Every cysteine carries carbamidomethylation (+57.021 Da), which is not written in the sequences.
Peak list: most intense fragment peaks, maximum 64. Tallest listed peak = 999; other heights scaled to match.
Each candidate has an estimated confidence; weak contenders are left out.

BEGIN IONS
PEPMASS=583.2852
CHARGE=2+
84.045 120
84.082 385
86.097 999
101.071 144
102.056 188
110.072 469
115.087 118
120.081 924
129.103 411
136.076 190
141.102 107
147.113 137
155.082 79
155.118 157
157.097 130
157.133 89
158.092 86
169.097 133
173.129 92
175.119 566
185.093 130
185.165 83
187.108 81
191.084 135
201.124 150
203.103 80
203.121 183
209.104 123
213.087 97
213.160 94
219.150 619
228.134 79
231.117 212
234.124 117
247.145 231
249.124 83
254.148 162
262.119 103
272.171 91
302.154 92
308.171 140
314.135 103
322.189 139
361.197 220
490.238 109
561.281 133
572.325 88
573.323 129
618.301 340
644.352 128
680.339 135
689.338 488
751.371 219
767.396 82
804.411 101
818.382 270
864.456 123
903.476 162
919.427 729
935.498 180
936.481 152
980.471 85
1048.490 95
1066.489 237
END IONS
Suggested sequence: VFTEAGAEWR
Reliability: 0.99
Mods: none; Theoretical neutral mass: 1164.5564 Da; Precursor mass error: -0.5 ppm; Bond coverage: 9 of 9; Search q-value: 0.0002; Species: Streptomyces rimosus; Residues the ladder does not order: none
Fragment ions: {"Imm-E-H2O": 84.045, "Imm-E": 102.056, "Imm-F": 120.081, "y1-NH3": 158.092, "y1": 175.119, "a2": 219.150, "b2": 247.145, "y2": 361.197, "y3": 490.238, "y4": 561.281, "y5": 618.301, "y6": 689.338, "y7": 818.382, "y8": 919.427, "y9-H2O": 1048.490, "y9": 1066.489}

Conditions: The sample is from Streptomyces rimosus subsp. rimosus. Glass-bead lysis in ammonium bicarbonate, trifluoroethanol, DTT/iodoacetamide, trypsin digestion, SepPak cleanup; nanoLC C18 67 min gradient on Q Exactive Plus, data-dependent top 10 HCD; MaxQuant label-free quantification. Sample conditions: material: cells. The protease used was trypsin. Peaks come from MaxQuant's processed lists, in which most multiply charged fragments are given as 1+.